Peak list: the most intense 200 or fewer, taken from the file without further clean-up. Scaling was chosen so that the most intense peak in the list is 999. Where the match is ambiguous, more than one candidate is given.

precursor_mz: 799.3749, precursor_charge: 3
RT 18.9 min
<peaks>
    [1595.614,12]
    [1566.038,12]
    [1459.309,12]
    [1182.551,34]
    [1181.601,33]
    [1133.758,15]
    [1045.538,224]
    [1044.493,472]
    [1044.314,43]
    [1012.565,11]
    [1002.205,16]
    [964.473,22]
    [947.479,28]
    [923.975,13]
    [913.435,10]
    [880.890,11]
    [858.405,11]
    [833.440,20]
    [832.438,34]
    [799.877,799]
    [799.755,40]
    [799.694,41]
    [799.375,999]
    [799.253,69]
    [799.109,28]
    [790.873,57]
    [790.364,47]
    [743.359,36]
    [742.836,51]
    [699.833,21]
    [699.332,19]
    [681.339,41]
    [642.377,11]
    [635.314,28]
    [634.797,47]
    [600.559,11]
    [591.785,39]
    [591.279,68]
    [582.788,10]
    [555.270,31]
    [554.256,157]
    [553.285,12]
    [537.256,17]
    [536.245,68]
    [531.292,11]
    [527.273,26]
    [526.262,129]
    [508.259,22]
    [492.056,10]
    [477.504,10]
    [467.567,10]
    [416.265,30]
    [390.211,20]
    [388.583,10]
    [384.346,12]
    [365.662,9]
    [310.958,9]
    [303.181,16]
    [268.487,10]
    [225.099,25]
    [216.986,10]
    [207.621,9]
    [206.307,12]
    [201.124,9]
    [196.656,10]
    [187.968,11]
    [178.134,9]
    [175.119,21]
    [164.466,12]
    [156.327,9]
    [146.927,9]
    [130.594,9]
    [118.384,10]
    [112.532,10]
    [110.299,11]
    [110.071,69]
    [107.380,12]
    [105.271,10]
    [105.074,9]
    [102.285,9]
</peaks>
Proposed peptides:
* (ac)-LGETAERLSESHPDATEDLQR, good
PTMs: acetylation on the N-terminus; Organism: Homo sapiens; Observed mass: 2395.103 Da
Annotation: 1044.493 [y(9)] | 110.071 [imm H] | 591.279 [y(10)(2+)] | 790.873 [y(14)-17(2+)] | 742.836 [y(13)(2+)] | 634.797 [y(11)(2+)] | 790.364 [y(14)-18(2+)] | 591.785 [y(10)(2+)+i] | 743.359 [y(6)-18] | 416.265 [y(3)] | 699.833 [y(12)(2+)+i] | 175.119 [y(1)] | 699.332 [y(12)(2+)] | 303.181 [y(2)] | 531.292 [y(4)]

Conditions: The sample originates from Homo sapiens. Fragmentation technique: HCD.